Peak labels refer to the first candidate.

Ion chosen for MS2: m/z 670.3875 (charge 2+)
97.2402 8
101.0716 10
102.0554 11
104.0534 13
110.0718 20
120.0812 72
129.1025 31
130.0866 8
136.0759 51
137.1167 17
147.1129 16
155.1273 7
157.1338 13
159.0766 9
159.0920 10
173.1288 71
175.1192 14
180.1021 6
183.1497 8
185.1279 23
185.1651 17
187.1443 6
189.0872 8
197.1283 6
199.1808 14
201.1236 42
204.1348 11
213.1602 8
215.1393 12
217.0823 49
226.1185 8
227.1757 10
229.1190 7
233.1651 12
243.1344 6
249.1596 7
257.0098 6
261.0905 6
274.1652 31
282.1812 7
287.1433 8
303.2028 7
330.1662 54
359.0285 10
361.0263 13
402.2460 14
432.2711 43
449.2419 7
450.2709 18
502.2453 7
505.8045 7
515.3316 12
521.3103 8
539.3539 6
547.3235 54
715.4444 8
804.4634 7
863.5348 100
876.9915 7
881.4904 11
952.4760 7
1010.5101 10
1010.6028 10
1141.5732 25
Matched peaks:
y1: 185.1279
y5: 539.3539
y8: 863.5348
y8(2+): 432.2711
y9: 1010.6028
y9(2+): 505.8045
b2: 217.0823
b3: 330.1662
a2: 189.0872
imm Q: 101.0716
imm E: 102.0554
imm F: 120.0812
Ranked matches:
1) SELFPQVLAAVR(+10) (0.50)
Precursor neutral mass: 1338.760 Da

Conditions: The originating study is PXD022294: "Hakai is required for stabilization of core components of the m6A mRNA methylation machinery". Organism of origin: Drosophila melanogaster. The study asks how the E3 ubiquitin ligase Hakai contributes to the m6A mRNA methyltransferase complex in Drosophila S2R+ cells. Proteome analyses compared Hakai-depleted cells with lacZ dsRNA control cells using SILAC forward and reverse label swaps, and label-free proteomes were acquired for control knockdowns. Recorded for this sample: strain: S2R+; material: cells; silac mix: Hakai knockdown (heavy) vs lacZ control knockdown (light), forward. The enzyme used for digestion was trypsin. The peptide ions were fragmented by HCD; the mass spectrometer was Q Exactive Plus.